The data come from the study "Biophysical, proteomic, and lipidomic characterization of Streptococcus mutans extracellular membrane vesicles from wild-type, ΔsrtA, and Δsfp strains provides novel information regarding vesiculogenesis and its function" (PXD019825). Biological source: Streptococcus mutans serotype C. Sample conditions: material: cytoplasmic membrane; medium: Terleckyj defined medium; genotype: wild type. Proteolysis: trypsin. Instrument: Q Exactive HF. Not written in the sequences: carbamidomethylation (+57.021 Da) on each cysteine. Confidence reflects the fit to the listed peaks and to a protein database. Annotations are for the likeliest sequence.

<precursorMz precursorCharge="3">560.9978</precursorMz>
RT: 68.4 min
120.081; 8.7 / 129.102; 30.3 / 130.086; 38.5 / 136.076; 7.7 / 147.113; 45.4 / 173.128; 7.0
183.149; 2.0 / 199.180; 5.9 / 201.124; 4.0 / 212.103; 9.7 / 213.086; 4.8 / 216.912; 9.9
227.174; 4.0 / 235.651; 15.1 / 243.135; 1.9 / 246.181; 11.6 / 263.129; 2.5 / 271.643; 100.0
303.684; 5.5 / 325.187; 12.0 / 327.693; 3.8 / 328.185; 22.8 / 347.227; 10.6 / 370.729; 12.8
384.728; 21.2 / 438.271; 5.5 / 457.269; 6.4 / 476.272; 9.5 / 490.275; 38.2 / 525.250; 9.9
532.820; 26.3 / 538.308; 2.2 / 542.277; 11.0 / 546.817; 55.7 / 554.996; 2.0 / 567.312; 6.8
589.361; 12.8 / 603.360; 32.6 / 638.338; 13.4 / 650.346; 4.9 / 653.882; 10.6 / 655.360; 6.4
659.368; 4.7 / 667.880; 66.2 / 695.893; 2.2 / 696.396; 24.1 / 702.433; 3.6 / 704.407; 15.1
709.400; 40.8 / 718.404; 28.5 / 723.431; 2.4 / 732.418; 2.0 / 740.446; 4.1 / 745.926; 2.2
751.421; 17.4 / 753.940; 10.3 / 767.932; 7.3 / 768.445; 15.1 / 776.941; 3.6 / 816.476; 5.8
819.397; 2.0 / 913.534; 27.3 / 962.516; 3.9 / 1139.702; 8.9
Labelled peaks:
- 147.11: y1 +K
- 246.18: y2 +V
- 347.23: y3 +T
- 476.27: y4 +E
- 589.36: y5 +L
- 702.43: y6 +L
- 816.48: y7 +N
- 913.53: y8 +P
- 457.27: y8^2
- 1139.70: y10 +LI
- 542.28: b4
- 271.64: b4^2
- 655.36: b5 +L
- 328.19: b5^2
- 768.45: b6 +I
- 384.73: b6^2
- 490.28: b8^2 +PN
- 546.82: b9^2 +L
- 603.36: b10^2 +L
- 667.88: b11^2 +E
- 718.40: b12^2 +T
- 767.93: b13^2 +V
- 129.10: y1-18
- 130.09: y1-17
- 753.94: y13-18^2
- 525.25: b4-17
- 263.13: b4-17^2
- 638.34: b5-17
- 751.42: b6-17
- 962.52: b8-17
- 538.31: b9-17^2
- 659.37: b11-17^2
- 709.40: b12-18^2
- 555.00: p-18^3
- 173.13: int. TV-28
- 199.18: int. LI-28
- 201.12: int. TV
- 212.10: int. PN
- 227.17: int. LI
- 243.14: int. LE
- 325.19: int. IPN
- 438.27: int. LIPN
- 567.31: int. PNLLE
Best match: RRNDLIPNLLETVK - very high, 99%
Mods: none; Calculated mass: 1679.9683 Da; Share of listed intensity explained: 82%; Bonds covered: 10 of 13; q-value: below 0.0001; Protein: LemA family protein (lemA, Q93D94); Residues: 44-57; Organism: Streptococcus mutans; Neutral mass: 1679.972 Da; Order not fixed by the main ion series: R1-D4